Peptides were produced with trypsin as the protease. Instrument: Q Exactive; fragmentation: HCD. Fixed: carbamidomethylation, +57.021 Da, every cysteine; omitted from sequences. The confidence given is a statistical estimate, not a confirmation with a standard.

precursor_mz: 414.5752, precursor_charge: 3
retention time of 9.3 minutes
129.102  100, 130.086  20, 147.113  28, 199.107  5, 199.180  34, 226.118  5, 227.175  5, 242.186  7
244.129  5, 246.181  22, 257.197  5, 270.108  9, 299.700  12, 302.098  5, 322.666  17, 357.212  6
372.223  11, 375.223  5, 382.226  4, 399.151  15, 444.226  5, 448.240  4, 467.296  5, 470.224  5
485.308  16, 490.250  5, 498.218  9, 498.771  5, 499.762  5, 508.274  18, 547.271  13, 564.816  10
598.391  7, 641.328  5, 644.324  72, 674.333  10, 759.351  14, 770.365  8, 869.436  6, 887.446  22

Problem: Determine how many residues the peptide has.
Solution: A total of 11 residues.

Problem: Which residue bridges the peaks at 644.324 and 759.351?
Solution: Observed difference: 115.027. Matching residue: aspartate (D). Residue mass: 115.027.

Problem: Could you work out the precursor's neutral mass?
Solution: Multiplying (m/z − 1.00728) by 3 gives a neutral mass of 1240.704 Da.

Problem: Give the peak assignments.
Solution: 129.102 -> y1-H2O, 130.086 -> y1-NH3, 147.113 -> y1, 199.180 -> a2, 227.175 -> b2, 242.186 -> b4++, 244.129 -> int KD, 246.181 -> y2, 257.197 -> int KK, 270.108 -> int DPG, 299.700 -> b5++, 302.098 -> int GN(+0.98)E, 322.666 -> y6++, 357.212 -> y3-H2O, 372.223 -> int KKD, 375.223 -> y3, 399.151 -> int PGN(+0.98)E, 444.226 -> y8++, 485.308 -> int LKKD, 490.250 -> y4, 498.218 -> int PGN(+0.98)EV, 498.771 -> b9++, 499.762 -> y9-NH3++, 508.274 -> y9++, 547.271 -> y5, 564.816 -> y10++, 598.391 -> b5, 644.324 -> y6, 759.351 -> y7, 869.436 -> y8-H2O, 887.446 -> y8

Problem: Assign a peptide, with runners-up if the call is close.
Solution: LLKKDPGN(+0.98)EVK, almost certain, 99%

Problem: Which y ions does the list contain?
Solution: y1, y2, y3, y4, y5, y6, y7, y8, y9 and y10.

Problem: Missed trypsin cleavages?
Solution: Missed after K3 and K4; count 2.

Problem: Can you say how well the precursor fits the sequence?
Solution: Against the calculated m/z of 414.5748, the error is +0.9 ppm.

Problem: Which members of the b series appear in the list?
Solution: b2, b4, b5 and b9.